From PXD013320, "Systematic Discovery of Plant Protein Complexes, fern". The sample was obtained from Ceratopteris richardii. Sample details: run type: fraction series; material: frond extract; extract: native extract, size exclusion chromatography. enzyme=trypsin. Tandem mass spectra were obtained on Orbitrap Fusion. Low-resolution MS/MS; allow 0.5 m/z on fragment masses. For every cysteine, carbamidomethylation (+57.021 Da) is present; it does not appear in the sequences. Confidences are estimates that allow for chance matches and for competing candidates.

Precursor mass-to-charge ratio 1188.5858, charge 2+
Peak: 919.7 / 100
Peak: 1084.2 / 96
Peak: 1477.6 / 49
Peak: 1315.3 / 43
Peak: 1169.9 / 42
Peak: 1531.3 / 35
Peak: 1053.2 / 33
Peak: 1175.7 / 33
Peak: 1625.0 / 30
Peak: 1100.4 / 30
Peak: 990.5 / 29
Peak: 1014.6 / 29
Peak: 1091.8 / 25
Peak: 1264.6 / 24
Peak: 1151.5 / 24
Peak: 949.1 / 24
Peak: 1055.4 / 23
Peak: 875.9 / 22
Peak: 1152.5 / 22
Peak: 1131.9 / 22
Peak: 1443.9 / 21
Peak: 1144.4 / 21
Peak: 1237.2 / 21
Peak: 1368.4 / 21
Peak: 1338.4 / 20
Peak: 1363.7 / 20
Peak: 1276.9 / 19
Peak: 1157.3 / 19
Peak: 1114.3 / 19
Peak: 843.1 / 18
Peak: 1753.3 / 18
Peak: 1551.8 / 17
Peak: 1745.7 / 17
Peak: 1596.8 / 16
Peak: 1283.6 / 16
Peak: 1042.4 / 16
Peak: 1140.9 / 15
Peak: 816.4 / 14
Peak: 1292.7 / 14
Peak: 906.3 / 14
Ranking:
#1 [+42.0106]-ASAPASGDLSDVATTDLMTELLR (confidence 90%)
PTMs: acetylation on the N-terminus
Elemental formula: C99H166N26O39S
Calculated monoisotopic mass: 2375.1526 Da
Precursor error: +1.9 ppm
Bond coverage: 5 of 22
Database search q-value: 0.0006
Taxon: Ceratopteris richardii
Measured neutral mass: 2375.157 Da
Stretches of unproven order: A1-A3, P4-S10, V12-T14, D16-R23
Peaks accounted for: y_8 at 990.5; b_11 at 1014.6; y_20(2+) at 1053.2; y_9 at 1091.8; y_10-NH3 at 1175.7; y_13 at 1477.6; b_17-H2O at 1596.8